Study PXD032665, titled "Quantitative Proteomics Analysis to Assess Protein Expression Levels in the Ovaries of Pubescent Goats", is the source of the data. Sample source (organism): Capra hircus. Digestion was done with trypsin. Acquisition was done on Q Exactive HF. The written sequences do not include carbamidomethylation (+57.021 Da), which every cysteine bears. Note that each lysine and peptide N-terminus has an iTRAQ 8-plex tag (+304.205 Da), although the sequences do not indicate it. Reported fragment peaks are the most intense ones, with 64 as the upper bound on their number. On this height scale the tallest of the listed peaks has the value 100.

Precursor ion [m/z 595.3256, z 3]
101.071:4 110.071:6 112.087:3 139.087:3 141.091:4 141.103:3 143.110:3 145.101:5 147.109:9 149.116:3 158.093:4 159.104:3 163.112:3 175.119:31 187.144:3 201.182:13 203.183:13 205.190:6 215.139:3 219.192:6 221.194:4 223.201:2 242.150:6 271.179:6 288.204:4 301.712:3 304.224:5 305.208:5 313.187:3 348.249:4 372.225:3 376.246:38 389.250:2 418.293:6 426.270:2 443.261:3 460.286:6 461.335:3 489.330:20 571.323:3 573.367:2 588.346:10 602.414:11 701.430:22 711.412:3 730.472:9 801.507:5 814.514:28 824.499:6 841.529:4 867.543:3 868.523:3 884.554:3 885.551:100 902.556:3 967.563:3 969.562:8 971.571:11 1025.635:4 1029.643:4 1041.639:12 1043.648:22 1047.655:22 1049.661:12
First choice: LPASPETHLDMLR
Chance of being right: 55%
Lower-ranked matches: MYGGRTPLGSATLR - 20%; other - 25%
Peaks accounted for for the leading candidate: 175.119 (y1 +R), 288.204 (y2 +L), 418.293 (b1 +L), 158.093 (y1-NH3), 271.179 (y2-NH3), 110.071 (immonium H), 112.087 (immonium R-NH3)